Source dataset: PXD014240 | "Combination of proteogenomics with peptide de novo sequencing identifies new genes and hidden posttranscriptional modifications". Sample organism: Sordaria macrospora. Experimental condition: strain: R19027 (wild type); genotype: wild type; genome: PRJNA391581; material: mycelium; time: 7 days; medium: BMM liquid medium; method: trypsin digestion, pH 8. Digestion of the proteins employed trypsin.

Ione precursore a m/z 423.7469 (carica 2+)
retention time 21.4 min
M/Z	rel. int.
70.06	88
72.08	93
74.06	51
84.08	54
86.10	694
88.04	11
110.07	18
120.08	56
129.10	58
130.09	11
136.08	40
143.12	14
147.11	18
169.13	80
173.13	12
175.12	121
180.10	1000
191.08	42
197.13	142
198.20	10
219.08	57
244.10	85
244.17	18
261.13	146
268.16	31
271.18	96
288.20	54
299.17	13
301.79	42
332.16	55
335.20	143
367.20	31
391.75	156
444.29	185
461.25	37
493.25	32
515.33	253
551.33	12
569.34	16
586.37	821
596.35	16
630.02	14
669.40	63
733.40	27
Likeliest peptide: LM[Oxidation]AAGVIR
Estimated probability: 0.99
Mods: oxidation on M2
Chemical formula: C36H67N11O10S
Share of listed intensity explained: 65%
Bonds covered: 6 of 7
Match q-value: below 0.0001
Protein: STI1 domain-containing protein (SMACR_01394, A0A8S8ZUE7)
Location: 566-573
Neutral mass: 845.479 Da
Residues whose order the peaks leave open: G5-V6
Peak identities: imm. V 72.08 | imm. L/I 86.10 | y1 175.12 | int M[Oxidation]A-28 191.08 | b2-64 197.13 | int M[Oxidation]A 219.08 | b2 261.13 | b3-64 268.16 | y2-17 271.18 | y2 288.20 | int AAGV 299.17 | b3 332.16 | y7-64(2+) 335.20 | y7(2+) 367.20 | precursor-64(2+) 391.75 | y4 444.29 | y5 515.33 | y6-17 569.34 | y6 586.37 | y7-64 669.40 | y7 733.40